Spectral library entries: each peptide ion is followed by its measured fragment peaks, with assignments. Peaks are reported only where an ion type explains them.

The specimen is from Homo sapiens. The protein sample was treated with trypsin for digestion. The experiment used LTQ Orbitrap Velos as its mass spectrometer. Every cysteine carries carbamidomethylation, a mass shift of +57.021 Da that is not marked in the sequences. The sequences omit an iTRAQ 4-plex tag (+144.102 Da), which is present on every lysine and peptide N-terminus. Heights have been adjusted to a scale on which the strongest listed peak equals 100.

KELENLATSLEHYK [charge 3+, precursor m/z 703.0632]
    110.071 ... 85 imm(H)
    136.076 ... 28 imm(Y)
    291.215 ... 100 y1
    296.172 ... 21 y3++
    394.742 ... 12 b4++
    451.763 ... 77 b5++
    454.279 ... 47 y2
    508.305 ... 50 b6++
    543.825 ... 29 b7++
    585.345 ... 15 b8-H2O++
    585.839 ... 8 b8-NH3++
    591.337 ... 35 y3
    628.859 ... 9 b9-H2O++
    720.375 ... 18 y4
    902.518 ... 16 b5
    1021.549 ... 10 y7
Match confidence: 99%

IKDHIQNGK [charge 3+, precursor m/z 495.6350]
    110.073 ... 69 imm(H)
    145.110 ... 42 cleaved tag
    223.158 ... 16 int HI-CO
    251.154 ... 9 int HI
    291.219 ... 53 y1
    323.217 ... 98 b3++
    348.241 ... 39 y2
    420.749 ... 13 y6++
    445.258 ... 20 y3-NH3
    448.289 ... 23 b5++
    462.286 ... 80 y3
    489.638 ... 19 precursor-H2O+++
    489.968 ... 33 precursor-NH3+++
    512.319 ... 22 b6++
    572.334 ... 34 y4-H2O
    573.319 ... 95 y4-NH3
    590.345 ... 62 y4
    614.367 ... 16 y8++
    645.427 ... 100 b3
    703.434 ... 23 y5
    754.493 ... 17 a4
    764.478 ... 10 b4-H2O
    782.487 ... 42 b4
    840.494 ... 14 y6
Match confidence: 99%

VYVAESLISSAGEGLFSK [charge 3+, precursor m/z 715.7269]
    120.081 ... 94 imm(F)
    136.076 ... 64 imm(Y)
    145.108 ... 20 cleaved tag
    187.072 ... 16 int GE
    244.093 ... 11 int GEG
    291.216 ... 98 y1
    378.248 ... 58 y2
    478.322 ... 11 a3
    506.308 ... 39 b3
    525.317 ... 86 y3
    577.350 ... 38 b4
    638.409 ... 19 y4
    695.421 ... 98 y5
    706.389 ... 50 b5
    775.412 ... 100 b6-H2O
    793.423 ... 71 b6
    881.480 ... 52 y7
    888.496 ... 67 b7-H2O
    906.515 ... 23 b7
Match confidence: 99%